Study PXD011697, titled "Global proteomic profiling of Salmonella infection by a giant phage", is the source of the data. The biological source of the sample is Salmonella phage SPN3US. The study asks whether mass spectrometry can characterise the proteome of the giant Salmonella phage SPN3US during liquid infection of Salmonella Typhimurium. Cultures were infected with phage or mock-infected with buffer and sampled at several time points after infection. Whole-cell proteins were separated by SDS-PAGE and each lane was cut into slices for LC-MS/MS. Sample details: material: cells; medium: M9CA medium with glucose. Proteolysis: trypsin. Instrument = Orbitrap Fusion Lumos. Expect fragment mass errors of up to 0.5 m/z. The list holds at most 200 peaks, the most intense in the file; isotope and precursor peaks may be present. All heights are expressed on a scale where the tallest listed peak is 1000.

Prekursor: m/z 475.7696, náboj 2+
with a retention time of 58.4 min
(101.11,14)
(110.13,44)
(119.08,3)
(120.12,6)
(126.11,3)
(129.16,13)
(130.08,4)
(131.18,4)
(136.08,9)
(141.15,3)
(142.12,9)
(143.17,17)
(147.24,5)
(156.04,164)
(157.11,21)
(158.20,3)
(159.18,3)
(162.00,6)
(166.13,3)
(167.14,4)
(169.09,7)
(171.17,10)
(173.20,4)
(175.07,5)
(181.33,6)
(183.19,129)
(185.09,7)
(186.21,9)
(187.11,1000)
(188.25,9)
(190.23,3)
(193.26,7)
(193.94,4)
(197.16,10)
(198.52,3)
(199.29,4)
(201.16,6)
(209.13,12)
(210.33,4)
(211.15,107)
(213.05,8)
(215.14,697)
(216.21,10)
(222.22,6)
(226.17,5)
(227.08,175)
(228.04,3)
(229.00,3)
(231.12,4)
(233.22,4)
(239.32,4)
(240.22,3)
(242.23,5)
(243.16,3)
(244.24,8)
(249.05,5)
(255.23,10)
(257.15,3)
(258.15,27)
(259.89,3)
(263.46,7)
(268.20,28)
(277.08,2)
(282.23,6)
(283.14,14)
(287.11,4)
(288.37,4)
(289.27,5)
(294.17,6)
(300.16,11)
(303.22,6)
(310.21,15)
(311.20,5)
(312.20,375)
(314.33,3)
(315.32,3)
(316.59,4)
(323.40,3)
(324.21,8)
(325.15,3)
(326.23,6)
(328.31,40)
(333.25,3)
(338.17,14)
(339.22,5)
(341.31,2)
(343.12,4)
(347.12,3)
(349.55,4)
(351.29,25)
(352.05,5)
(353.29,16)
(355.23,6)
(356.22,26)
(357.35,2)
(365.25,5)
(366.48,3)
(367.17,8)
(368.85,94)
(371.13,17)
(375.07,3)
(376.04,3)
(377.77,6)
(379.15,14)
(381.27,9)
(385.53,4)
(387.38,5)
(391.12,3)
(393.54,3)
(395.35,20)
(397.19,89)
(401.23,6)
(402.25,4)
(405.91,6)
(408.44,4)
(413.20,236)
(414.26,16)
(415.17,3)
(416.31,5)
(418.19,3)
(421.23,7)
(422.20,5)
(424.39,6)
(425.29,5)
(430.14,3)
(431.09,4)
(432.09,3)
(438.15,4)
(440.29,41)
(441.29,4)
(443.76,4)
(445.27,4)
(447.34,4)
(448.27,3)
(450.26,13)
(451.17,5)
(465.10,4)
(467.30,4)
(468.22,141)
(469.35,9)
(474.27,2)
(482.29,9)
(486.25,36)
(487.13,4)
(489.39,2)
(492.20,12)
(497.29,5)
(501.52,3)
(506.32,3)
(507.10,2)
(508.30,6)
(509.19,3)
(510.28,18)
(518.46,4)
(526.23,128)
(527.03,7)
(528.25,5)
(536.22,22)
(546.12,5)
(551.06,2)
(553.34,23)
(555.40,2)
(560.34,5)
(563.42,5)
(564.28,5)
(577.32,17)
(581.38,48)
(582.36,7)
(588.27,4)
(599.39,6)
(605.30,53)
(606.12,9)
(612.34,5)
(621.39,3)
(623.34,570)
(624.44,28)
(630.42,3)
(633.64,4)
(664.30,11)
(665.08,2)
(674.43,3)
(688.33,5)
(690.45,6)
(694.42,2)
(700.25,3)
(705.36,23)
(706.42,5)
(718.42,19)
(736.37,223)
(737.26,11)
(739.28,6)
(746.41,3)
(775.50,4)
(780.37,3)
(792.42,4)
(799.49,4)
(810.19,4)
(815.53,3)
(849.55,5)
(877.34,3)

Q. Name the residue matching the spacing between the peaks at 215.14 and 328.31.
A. Observed 113.17, residue mass 113.08, matched to leucine or isoleucine (L/I).

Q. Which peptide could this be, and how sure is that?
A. TILPIGEAH
Match probability: 99%
Close rivals: none found

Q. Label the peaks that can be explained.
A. 110.13: imm. H | 156.04: y1+ | 187.11: a2+ | 215.14: b2+ | 227.08: y2+ | 312.20: y6++ | 328.31: b3+ | 356.22: y3+ | 357.35: y3+ 13C | 368.85: y7++ | 397.19: a4+ | 413.20: y4+ | 414.26: y4+ 13C | 526.23: y5+ | 605.30: y6-H2O+ | 606.12: y6-H2O+ 13C | 623.34: y6+ | 624.44: y6+ 13C | 736.37: y7+ | 737.26: y7+ 13C

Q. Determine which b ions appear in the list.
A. b2 and b3.

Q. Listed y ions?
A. y1, y2, y3, y4, y5, y6 and y7.

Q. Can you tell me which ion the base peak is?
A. The peak at m/z 187.11 belongs to a2+, i.e. the first 2 residues (TI), charge 1+, minus CO.

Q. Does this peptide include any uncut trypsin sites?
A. None present.